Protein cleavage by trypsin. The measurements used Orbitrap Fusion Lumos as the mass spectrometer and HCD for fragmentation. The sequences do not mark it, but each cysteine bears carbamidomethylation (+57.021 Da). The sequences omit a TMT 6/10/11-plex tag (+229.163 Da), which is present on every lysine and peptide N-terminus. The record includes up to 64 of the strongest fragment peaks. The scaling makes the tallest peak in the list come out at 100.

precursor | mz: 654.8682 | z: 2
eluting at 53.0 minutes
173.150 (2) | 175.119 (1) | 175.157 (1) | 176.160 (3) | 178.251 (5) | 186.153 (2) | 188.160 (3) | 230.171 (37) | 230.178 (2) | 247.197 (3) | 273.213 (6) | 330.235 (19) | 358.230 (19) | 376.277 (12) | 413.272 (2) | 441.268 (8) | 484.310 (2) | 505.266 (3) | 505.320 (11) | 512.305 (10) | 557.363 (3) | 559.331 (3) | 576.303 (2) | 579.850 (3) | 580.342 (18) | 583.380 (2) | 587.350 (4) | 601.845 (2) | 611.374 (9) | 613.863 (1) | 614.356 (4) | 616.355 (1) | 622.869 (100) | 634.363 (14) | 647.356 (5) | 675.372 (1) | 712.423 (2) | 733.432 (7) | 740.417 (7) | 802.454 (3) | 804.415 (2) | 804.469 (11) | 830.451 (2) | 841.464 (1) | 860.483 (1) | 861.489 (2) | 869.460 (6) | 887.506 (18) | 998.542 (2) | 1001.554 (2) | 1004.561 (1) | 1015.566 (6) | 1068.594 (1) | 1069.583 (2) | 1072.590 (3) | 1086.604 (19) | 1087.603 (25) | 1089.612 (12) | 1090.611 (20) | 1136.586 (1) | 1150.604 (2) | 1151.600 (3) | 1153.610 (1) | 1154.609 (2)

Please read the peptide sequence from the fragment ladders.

Precursor neutral mass is 1307.722 Da (m/z 654.8682, charge state 2+).

Stepping through the y ions from the C-terminus, beginning from water plus a proton (19.018):
y1 376.277: +357.259 = K(+229.16)
y2 505.320: +129.043 = E
y3 634.363: +129.043 = E
y4 733.432: +99.069 = V
y5 804.469: +71.037 = A
The gap from the last y ion to the whole peptide (MH+) is 504.26, which corresponds to maybe M(+15.99) + Q, after taking off the terminal +229.16; order not shown

b ions: N-terminus first, starting mass one proton (1.007):
b1 358.230: +357.223 = Q with the terminal +229.16
b2 505.266: +147.036 = M(+15.99)
b3 576.303: +71.037 = A
b4 675.372: +99.069 = V
b5 804.415: +129.043 = E
The whole peptide (MH+ - H2O) lies 486.30 above the last b ion, matching maybe E + K(+229.16); order not shown

Peptide: QM[Oxidation]AVEEK | calculated mass: 1307.716 Da.

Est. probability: 99%
Peak assignments:
whole tag 230.171
a1 330.235
b1 358.230
y1 376.277
b2-CH4SO 441.268
b2 505.266
y2 505.320
b3-CH4SO 512.305
b3 576.303
b4-CH4SO 611.374
y3-H2O 616.355
precursor-CH4SO^2 622.869
y3 634.363
b4 675.372
y4 733.432
b5-CH4SO 740.417
b5 804.415
y5 804.469
b6-CH4SO 869.460
y6-CH4SO 887.506